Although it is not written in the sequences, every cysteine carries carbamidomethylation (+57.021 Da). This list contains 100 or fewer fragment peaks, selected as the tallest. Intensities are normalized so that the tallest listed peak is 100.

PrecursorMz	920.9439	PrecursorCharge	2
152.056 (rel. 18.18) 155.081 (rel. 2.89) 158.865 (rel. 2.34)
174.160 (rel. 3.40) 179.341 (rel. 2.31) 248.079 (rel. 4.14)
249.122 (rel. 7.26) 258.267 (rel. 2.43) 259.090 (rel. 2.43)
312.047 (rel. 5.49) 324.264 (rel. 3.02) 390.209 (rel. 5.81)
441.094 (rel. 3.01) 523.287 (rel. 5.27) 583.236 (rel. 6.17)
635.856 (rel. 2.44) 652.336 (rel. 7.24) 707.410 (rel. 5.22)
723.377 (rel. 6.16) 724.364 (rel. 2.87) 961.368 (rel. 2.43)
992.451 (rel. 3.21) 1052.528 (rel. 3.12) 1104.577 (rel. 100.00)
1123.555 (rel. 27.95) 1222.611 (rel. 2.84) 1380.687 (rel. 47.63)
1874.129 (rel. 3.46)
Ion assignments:
ion	m/z
y11	1123.555
y5	523.287
y7	707.410
y10	1052.528
b2-18	155.081
y12	1222.611
Best hit: ATEESTVATEN[Deamidated]AISAFAK (0.85)
Modifications: deamidation on N11
Theoretical neutral mass: 1839.8738 Da
Bond coverage: 5 of 17
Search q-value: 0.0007
Taxon: Caenorhabditis elegans
Observed mass: 1839.873 Da

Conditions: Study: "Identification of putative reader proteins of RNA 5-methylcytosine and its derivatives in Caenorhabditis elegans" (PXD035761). Sample species: Caenorhabditis elegans. Sample conditions: material: whole worm lysate, RNA bait pulldown; time: gravid adult; medium: NGM plates with E. coli HB101. The digest was prepared with trypsin. Instrument for these spectra: Q Exactive. Fragment m/z values are singly charged equivalents where a charge could be assigned, and as recorded otherwise.